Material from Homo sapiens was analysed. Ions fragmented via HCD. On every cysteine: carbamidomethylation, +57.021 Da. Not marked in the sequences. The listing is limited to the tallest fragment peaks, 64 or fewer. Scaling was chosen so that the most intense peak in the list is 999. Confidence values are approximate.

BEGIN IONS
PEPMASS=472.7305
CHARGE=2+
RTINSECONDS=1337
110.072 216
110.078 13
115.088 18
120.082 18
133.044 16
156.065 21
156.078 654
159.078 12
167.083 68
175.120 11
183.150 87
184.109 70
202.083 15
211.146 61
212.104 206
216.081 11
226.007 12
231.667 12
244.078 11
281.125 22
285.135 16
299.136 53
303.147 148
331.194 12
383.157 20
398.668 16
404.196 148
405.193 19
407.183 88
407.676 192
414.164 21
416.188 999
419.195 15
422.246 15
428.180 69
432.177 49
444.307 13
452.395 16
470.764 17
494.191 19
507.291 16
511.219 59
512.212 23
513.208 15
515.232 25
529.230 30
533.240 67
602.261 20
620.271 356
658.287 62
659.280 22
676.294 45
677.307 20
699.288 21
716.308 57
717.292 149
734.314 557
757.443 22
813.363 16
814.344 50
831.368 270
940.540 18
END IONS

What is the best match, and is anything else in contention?
1) IPNSETFH - near certain, 99%

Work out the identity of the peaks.
H immonium 110.072, F immonium 120.082, y1 156.078, a2 183.150, internal-PN-CO 184.109, internal-NS 202.083, b2 211.146, internal-PN 212.104, internal-PNS-H2O 281.125, y2-H2O 285.135, internal-PNS 299.136, y2 303.147, y3 404.196, y7-H2O(2+) 407.183, y7-NH3(2+) 407.676, y7(2+) 416.188, internal-PNSE 428.180, internal-NSET 432.177, y4-H2O 515.232, internal-PNSET 529.230, y4 533.240, y5-H2O 602.261, y5 620.271, internal-PNSETF 676.294, y6-H2O 716.308, y6-NH3 717.292, y6 734.314, y7-H2O 813.363, y7-NH3 814.344, y7 831.368

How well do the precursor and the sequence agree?
The computed m/z is 472.7272; the error is therefore +6.9 ppm.

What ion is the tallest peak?
m/z: 416.188 | Ion: y7(2+) | Description: the last 7 residues (PNSETFH), charge 2+